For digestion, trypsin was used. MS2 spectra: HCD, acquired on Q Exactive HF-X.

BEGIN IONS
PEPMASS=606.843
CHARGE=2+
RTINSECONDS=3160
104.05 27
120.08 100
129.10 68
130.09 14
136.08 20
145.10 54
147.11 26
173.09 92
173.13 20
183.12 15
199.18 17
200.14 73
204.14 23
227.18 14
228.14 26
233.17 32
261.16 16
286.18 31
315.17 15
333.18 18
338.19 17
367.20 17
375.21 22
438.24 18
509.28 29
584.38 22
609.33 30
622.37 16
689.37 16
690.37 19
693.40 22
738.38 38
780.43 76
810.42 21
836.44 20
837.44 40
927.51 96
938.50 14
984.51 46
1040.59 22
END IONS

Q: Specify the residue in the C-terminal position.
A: That is lysine (K).

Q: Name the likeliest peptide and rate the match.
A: TAIFSAIAAGYK, 0.99

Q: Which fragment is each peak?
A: y_1 (147.11); y_3 (367.20); y_4 (438.24); y_5 (509.28); y_7 (693.40); y_8 (780.43); y_9 (927.51); y_10 (1040.59); b_2 (173.09); b_3 (286.18); y_1-H2O (129.10); y_1-NH3 (130.09); a_2 (145.10); IF-CO internal (233.17); IF internal (261.16); imm F (120.08); imm Y (136.08)
Probably mixed in: LSHISTGGGASLEYLEGK (3+, m/z 606.98): y_2 (204.14); y_3 (333.18); b_3 (338.19); y_5 (609.33); y_6 (738.38); b_9 (810.42); y_8 (938.50)